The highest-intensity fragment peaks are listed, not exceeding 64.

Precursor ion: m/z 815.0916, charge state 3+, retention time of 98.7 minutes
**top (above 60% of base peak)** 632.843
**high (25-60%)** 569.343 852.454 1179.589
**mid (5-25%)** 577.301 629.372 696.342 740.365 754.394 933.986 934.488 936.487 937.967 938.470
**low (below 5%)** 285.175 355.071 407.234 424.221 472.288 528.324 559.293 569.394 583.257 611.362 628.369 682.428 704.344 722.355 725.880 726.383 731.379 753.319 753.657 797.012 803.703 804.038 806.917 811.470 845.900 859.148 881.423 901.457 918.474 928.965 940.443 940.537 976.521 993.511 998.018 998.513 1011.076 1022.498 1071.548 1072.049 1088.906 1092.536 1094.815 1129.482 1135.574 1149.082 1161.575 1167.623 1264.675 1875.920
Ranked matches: {"TTVFQYPVGWPPMQELPPSLR": "near certain, 99%"}
Modifications: none | Chemical formula: C115H171N27O30S | Calculated mass: 2442.2406 Da | Share of listed intensity explained: 78% | Neutral mass: 2442.253 Da | Order not fixed by the main ion series: T1-V3, P7-V8, P12-Q14, P18-R21
What each peak is:
y5(2+)	285.175
y4	472.288
b5-H2O	559.293
y5	569.343
b5	577.301
int(PPMQE)	583.257
y11(2+)	632.843
y6	682.428
int(PPMQEL)	696.342
b6-H2O	722.355
y12(2+)	725.880
y12(2+) 13C	726.383
b6	740.365
y13(2+)	754.394
y7	811.470
y15(2+)	852.454
b8-H2O	918.474
y16(2+)	933.986
y16(2+) 13C	934.488
b8	936.487
b9	993.511
y17(2+)	998.018
y18(2+)	1071.548
y18(2+) 13C	1072.049
b10-H2O	1161.575
y10	1167.623
b10	1179.589
y11	1264.675

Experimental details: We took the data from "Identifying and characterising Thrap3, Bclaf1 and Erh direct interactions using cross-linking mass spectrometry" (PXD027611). The sample derives from Mus musculus. Recorded for this sample: strain: mouse embryonic stem cells; material: nuclear extract; treatment: DSSO cross-linking; extract: anti-ARID1A immunoprecipitation, high-pH reversed-phase fractionated. Digested with trypsin. Fragmentation by CID; spectra measured on Orbitrap Fusion Lumos.